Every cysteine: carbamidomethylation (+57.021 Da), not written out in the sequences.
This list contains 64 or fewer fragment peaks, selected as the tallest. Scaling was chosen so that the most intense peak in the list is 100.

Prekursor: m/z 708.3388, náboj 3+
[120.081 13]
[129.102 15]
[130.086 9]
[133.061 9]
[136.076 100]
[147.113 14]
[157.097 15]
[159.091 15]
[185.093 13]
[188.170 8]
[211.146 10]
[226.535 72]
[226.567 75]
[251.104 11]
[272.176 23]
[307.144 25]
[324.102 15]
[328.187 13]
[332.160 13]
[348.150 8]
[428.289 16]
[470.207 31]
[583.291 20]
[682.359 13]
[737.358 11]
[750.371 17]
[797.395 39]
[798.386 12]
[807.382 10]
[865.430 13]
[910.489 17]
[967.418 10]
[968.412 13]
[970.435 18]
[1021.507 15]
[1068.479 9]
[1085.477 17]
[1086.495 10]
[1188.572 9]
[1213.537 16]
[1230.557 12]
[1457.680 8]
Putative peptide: WIAHNGAGYDQIDVLYCK [0.99]
Molecular formula: C96H139N25O28S; Calculated monoisotopic mass: 2121.9942 Da; Share of listed intensity explained: 50%; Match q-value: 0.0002
Fragment annotation:
  129.102 y1-18
  130.086 y1-17
  136.076 immonium Y
  147.113 y1
  159.091 immonium W
  272.176 a2
  307.144 y2
  324.102 internal-YC
  328.187 internal-IDV
  470.207 y3
  583.291 y4
  682.359 y5
  750.371 b7
  797.395 y6
  807.382 b8
  1021.507 y8-17
  1085.477 b10
  1213.537 b11

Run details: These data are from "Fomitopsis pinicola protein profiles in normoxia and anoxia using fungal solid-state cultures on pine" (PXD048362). Species sampled: Fomitopsis pinicola. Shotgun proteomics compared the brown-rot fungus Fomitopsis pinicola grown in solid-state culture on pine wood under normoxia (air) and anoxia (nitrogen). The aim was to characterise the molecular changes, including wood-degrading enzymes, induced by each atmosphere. The enzyme used for digestion was trypsin. Recorded on Orbitrap Exploris 480.